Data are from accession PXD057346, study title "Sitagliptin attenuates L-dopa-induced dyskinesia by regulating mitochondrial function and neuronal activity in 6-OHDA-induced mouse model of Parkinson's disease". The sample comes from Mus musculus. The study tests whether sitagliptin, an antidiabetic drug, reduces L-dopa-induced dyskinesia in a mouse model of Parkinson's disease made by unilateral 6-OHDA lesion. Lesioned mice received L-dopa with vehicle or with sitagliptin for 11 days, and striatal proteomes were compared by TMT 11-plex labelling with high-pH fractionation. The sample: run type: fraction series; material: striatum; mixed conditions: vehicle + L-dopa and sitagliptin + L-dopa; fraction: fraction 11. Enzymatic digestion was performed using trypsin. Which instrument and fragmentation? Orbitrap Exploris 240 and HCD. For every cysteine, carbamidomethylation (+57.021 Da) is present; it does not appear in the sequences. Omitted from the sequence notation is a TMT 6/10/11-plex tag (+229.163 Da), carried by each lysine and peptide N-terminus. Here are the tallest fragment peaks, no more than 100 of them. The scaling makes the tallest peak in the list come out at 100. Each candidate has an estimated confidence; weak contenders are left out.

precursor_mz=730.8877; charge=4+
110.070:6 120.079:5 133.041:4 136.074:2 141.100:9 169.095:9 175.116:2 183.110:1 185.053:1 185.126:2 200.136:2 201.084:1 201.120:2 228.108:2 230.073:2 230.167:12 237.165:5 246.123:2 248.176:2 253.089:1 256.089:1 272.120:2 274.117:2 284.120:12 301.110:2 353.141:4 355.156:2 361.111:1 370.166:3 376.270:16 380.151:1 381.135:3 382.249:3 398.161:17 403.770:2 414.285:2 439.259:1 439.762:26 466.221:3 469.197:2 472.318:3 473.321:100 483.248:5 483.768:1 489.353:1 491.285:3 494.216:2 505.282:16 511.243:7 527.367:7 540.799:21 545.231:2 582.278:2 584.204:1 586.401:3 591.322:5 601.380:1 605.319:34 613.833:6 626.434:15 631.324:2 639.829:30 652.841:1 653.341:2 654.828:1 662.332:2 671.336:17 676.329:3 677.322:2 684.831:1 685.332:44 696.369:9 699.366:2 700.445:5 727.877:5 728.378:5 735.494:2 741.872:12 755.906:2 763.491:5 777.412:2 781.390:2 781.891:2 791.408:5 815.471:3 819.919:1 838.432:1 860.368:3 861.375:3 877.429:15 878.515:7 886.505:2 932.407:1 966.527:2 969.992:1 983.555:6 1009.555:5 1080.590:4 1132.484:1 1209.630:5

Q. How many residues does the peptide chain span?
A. Its length is 23 residues.

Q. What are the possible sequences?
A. LALVHDMAECIVGDIAPADNIPK - secure, 99%

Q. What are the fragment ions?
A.
376.270  y1
473.321  y2
237.165  y2(2+)
586.401  y3
700.445  y4
815.471  y5
886.505  y6
983.555  y7
414.285  b2
527.367  b3
626.434  b4
763.491  b5
382.249  b5(2+)
878.515  b6
439.762  b6(2+)
1009.555  b7
505.282  b7(2+)
1080.590  b8
540.799  b8(2+)
1209.630  b9
605.319  b9(2+)
685.332  b10(2+)
741.872  b11(2+)
791.408  b12(2+)
819.919  b13(2+)
877.429  b14(2+)
966.527  y7-17
483.768  y7-17(2+)
676.329  b10-18(2+)
735.494  a5
141.100  int AP-28
169.095  int AP
185.126  int AL
201.084  int AE
230.073  int DN
246.123  int CI-28
253.089  int HD
272.120  int VGD
274.117  int CI
284.120  int PAD
301.110  int ADN
355.156  int APAD
361.111  int AEC
398.161  int PADN
511.243  int PADNI
110.070  Imm-H
133.041  Imm-C(cam)
230.167  tag ion

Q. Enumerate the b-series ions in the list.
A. b2, b3, b4, b5, b6, b7, b8, b9, b10, b11, b12, b13 and b14.

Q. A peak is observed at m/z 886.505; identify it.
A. That's y6 at m/z 886.505, in other words the last 6 residues (ADNIPK), charge 1+.

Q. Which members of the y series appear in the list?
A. y1, y2, y3, y4, y5, y6 and y7.

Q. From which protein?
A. 5'-deoxynucleotidase HDDC2 (Hddc2, Q3SXD3), residues 68 to 90.